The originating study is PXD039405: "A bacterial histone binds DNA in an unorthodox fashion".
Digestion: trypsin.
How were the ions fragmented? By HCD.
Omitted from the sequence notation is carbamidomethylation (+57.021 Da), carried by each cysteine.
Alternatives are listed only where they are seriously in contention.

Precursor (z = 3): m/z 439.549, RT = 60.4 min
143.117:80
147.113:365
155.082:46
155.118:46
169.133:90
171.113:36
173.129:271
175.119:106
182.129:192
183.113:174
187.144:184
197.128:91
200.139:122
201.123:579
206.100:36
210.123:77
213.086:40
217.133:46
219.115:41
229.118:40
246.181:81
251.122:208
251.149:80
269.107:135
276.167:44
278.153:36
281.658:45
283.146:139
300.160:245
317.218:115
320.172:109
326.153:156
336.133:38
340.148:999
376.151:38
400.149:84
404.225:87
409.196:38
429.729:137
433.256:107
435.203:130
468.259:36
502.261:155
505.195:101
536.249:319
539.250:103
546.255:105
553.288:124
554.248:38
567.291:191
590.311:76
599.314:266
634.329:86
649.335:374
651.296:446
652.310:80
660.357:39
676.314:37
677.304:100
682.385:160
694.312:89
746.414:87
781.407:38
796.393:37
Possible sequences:
  M[+15.9949]VHLCDEVAVK: 0.90
Calculated mass: 1315.6264 Da
Intensity explained: 12%
Cleavages seen: 4 of 10
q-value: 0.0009
Taxon: Bdellovibrio bacteriovorus
Order taken from the database: M1-C5, D6-V8
Labelled peaks: y1 +K = 147.113, y2 +V = 246.181, y3 +A = 317.218, y6 +DEV = 660.357, b2-CH4SO = 183.113, b3-CH4SO = 320.172, b4-CH4SO = 433.256, a2 = 219.115